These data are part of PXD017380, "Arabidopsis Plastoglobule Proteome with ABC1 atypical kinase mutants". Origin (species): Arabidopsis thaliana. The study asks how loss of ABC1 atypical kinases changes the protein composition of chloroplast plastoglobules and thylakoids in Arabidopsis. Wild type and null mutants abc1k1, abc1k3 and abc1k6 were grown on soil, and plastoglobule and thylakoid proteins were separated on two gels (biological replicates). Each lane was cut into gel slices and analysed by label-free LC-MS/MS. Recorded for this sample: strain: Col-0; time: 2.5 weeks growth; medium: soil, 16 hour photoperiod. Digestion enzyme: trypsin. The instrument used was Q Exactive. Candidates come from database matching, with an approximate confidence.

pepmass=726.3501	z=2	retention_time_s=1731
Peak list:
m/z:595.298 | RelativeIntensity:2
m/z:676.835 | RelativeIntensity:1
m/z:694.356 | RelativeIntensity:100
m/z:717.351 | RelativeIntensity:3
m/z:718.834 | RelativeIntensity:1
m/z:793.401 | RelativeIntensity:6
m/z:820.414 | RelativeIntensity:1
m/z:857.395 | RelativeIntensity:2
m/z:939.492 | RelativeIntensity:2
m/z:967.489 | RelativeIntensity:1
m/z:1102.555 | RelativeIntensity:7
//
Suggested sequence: FAGYRPQFYM(+15.99)R
Estimated probability: 85%
Could also be: none
Calculated mass: 1450.6816 Da; Precursor error: +2.8 ppm; Matched intensity: 12%; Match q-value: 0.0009; Specificity: one end was not made by the enzyme; Order not fixed by the main ion series: F1-R5, P6-Q7, Y9-R11
Interpreted peaks:
y6: 857.395
b5: 595.298
b7: 820.414
b8: 967.489
y6-64: 793.401
parent-18^2: 717.351